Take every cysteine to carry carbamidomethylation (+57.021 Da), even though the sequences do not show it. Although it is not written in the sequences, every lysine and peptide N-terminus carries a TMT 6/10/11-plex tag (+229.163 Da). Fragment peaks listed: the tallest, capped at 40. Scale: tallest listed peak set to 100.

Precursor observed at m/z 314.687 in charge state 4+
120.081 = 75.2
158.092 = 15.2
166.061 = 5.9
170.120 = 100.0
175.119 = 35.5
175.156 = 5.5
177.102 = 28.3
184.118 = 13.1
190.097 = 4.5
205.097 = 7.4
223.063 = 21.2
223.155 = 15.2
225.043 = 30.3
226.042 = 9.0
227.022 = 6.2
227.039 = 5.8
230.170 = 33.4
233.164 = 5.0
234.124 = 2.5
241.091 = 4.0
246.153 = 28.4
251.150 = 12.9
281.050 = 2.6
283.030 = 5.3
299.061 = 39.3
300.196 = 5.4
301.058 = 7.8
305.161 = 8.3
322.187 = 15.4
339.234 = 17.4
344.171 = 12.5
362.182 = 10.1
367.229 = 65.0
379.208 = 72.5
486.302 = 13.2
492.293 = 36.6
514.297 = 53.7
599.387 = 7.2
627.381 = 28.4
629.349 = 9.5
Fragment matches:
- 120.081: immonium F
- 158.092: y1-NH3
- 175.119: y1
- 177.102: internal GF-CO
- 184.118: b1²⁺
- 205.097: internal GF
- 223.155: internal LH-CO
- 230.170: tag ion
- 251.150: internal LH
- 305.161: y2-NH3
- 322.187: y2
- 339.234: a1
- 362.182: y3-NH3
- 367.229: b1
- 379.208: y3
- 486.302: a2
- 492.293: y4
- 514.297: b2
- 599.387: a3
- 627.381: b3
- 629.349: y5
Candidate: HFLHLGFR
Conf.: 0.99
Monoisotopic mass: 1254.7189 Da; Explained intensity: 66%; Backbone bonds with an ion: 7 of 7

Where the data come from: Taxon: Homo sapiens. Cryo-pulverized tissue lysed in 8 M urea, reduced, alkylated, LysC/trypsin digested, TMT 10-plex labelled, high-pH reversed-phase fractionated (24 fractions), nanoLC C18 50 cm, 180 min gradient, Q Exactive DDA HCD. Sample details: material: lung tissue; clinical group: never-smoker lung adenocarcinoma without EGFR or ALK alteration; extract: tryptic peptides, high-pH reversed-phase fraction, global proteome; fraction: 3. Digested with trypsin. Measured on Q Exactive (HCD).